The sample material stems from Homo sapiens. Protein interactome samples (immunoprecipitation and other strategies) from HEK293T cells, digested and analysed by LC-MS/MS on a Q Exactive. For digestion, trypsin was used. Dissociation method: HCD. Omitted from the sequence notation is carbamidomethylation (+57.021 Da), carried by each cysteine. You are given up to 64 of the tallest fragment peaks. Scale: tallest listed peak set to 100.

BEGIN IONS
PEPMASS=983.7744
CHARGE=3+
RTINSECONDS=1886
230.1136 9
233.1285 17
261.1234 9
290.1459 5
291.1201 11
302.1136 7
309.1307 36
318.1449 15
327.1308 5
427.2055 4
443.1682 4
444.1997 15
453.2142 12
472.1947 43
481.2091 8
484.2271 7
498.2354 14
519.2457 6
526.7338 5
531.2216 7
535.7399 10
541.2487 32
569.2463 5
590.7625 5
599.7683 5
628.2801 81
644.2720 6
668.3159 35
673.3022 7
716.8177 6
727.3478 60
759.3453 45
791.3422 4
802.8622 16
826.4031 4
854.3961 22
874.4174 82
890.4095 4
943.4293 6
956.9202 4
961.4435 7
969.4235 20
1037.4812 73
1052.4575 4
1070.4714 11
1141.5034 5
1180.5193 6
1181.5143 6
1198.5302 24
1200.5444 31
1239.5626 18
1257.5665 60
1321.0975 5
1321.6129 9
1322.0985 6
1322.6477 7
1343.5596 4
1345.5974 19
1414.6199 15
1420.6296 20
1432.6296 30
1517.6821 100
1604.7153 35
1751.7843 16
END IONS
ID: GHNYPVWDTQFSPYGYYFVSGGHDR
Est. probability: 0.99
Modified residues: none; Chemical formula: C138H177N35O39; Calculated mass: 2948.2943 Da; From protein: Transcription initiation factor TFIID subunit 5 (TAF5, Q15542); Protein positions: 583-607; Precursor neutral mass: 2948.301 Da
What each peak is: 230.1136 (internal TQ), 233.1285 (internal YP-CO), 261.1234 (internal YP), 290.1459 (y2), 291.1201 (b3-H2O), 302.1136 (internal WD), 309.1307 (b3), 318.1449 (internal PYG), 427.2055 (y3), 444.1997 (a4), 472.1947 (b4), 481.2091 (internal PYGY), 484.2271 (y4), 498.2354 (internal PVWD), 519.2457 (y9++), 526.7338 (b9-H2O++), 531.2216 (internal WDTQ), 535.7399 (b9++), 541.2487 (y5), 569.2463 (b5), 590.7625 (b10-H2O++), 599.7683 (b10++), 628.2801 (y6), 644.2720 (internal PYGYY), 668.3159 (b6), 673.3022 (b11++), 716.8177 (b12++), 727.3478 (y7), 759.3453 (y13++), 791.3422 (internal PYGYYF), 802.8622 (y14++), 826.4031 (a7), 854.3961 (b7), 874.4174 (y8), 956.9202 (b16++), 969.4235 (b8), 1037.4812 (y9), 1052.4575 (b9-H2O), 1070.4714 (b9), 1141.5034 (y19++), 1180.5193 (b10-H2O), 1181.5143 (b10-H2O isotope), 1198.5302 (b10), 1200.5444 (y10), 1239.5626 (y21++), 1257.5665 (y11), 1321.0975 (y22++), 1345.5974 (b11), 1414.6199 (b12-H2O), 1420.6296 (y12), 1432.6296 (b12), 1517.6821 (y13), 1604.7153 (y14), 1751.7843 (y15)